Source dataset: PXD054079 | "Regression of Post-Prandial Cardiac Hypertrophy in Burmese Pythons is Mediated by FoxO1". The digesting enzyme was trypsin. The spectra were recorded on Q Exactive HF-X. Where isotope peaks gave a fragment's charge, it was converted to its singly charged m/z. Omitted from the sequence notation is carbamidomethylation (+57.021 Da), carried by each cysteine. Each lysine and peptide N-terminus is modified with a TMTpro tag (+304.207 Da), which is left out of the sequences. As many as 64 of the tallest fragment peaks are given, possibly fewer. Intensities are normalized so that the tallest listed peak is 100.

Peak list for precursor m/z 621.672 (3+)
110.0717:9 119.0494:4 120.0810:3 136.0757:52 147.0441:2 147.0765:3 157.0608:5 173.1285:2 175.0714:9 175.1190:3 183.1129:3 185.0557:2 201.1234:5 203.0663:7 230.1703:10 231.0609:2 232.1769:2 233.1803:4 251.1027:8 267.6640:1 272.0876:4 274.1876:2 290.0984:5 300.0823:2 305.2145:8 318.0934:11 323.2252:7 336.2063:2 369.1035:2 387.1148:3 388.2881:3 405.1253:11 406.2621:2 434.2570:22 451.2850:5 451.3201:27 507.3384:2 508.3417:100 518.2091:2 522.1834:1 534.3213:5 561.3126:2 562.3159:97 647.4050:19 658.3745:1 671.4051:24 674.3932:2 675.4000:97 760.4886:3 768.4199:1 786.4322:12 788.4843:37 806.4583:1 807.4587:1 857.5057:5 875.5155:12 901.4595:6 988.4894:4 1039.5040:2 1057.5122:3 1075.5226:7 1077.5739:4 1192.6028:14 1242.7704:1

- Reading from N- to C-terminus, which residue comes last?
  Lysine, K.

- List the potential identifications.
  1) EQILSSDDYGK (very high)

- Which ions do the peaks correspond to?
  imm. Y 136.0757
int SS-CO 147.0765
int SS-H2O 157.0608
int LS-CO 173.1285
int SS 175.0714
int LS-H2O 183.1129
int SD-H2O 185.0557
int LS 201.1234
int SD 203.0663
int DD 231.0609
int SSD-H2O 272.0876
int SSD 290.0984
int SDD-H2O 300.0823
intact tag 305.2145
int SDD 318.0934
y3 2+ 336.2063
int SSDD 405.1253
a1 406.2621
b1 434.2570
y1 451.3201
y2 508.3417
a2 534.3213
b2 562.3159
a3 647.4050
b3-NH3 658.3745
y3 671.4051
b3 675.4000
a4 760.4886
y4-H2O 768.4199
y4 786.4322
b4 788.4843
b5-H2O 857.5057
b5 875.5155
y5 901.4595
y6 988.4894
y7-H2O 1057.5122
y7 1075.5226
b7 1077.5739
b8 1192.6028

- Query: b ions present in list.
  b1, b2, b3, b4, b5, b7 and b8.

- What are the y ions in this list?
  y1, y2, y3, y4, y5, y6 and y7.

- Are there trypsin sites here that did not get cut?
  Zero.